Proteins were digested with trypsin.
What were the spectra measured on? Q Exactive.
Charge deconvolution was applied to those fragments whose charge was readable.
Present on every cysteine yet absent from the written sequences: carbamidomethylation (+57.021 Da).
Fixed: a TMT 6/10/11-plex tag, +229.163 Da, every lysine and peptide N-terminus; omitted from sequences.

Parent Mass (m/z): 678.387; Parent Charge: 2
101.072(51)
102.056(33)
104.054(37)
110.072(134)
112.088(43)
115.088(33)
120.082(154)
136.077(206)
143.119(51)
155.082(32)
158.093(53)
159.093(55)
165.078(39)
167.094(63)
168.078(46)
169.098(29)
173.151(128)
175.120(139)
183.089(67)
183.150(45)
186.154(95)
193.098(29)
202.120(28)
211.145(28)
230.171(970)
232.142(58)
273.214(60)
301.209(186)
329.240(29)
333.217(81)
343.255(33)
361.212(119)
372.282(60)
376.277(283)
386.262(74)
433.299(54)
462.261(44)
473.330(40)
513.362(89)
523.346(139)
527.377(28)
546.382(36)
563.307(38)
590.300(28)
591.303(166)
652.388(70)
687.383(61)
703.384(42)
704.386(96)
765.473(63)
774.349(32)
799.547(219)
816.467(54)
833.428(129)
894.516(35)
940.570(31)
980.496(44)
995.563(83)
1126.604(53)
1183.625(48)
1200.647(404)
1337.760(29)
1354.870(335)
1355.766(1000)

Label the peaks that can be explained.
102.056 imm E | 104.054 imm M | 120.082 imm F | 230.171 intact tag | 333.217 a1 | 361.212 b1 | 376.277 y1 | 462.261 b2 | 523.346 y2 | 563.307 a3 | 591.303 b3 | 652.388 y3 | 704.386 b4 | 765.473 y4 | 833.428 b5 | 894.516 y5 | 980.496 b6 | 995.563 y6 | 1355.766 precursor

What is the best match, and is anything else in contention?
MTELEFK (0.99)

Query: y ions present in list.
y1, y2, y3, y4, y5 and y6.

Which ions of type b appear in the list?
b1, b2, b3, b4, b5 and b6.